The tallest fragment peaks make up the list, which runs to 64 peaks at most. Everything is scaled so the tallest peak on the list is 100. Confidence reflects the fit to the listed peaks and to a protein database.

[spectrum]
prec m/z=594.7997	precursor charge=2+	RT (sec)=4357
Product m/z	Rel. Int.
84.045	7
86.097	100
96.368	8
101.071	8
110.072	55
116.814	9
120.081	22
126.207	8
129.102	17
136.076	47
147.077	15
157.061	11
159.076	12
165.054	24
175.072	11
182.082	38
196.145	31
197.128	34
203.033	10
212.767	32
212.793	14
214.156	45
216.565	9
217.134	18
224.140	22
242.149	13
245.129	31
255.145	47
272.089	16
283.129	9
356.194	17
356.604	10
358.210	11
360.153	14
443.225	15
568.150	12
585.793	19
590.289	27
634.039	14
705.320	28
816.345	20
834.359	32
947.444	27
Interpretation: QLIEDFSTHV [99%]
Modified residues: none
Mass error: +2.2 ppm
Intensity explained: 52%
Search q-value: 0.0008
Residues whose order the peaks leave open: Q1-L2, H9-V10
Peaks accounted for: 255.145 [y2] | 356.194 [y3] | 443.225 [y4] | 590.289 [y5] | 705.320 [y6] | 834.359 [y7] | 947.444 [y8] | 242.149 [b2] | 816.345 [y7-H2O] | 224.140 [b2-H2O] | 101.071 [a1] | 214.156 [a2] | 585.793 [p-H2O 2+] | 84.045 [Imm-E-H2O] | 86.097 [Imm-L/I] | 110.072 [Imm-H] | 120.081 [Imm-F]

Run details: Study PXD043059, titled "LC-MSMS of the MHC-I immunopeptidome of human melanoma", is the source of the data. In terms of species, the sample is from Homo sapiens. Sample conditions: extract: MHC class I immunoprecipitated peptides. The peptides were not produced by a protease digestion step. Recorded on orbitrap.